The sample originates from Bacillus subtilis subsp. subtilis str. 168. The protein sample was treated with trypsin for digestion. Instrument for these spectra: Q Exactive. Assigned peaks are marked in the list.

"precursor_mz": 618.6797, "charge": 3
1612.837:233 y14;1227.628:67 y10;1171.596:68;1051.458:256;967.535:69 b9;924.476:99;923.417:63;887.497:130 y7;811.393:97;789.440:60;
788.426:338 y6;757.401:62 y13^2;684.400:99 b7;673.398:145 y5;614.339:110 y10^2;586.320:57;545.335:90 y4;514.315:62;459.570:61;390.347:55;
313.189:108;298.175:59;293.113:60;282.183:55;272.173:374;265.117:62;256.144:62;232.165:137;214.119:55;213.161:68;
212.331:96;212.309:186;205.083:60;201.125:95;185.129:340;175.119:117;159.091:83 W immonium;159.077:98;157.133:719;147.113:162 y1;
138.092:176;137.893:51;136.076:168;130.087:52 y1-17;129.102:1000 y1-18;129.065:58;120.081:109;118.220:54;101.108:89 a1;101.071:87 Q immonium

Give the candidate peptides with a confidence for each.
KIVNATGPWVDQLREK (0.99)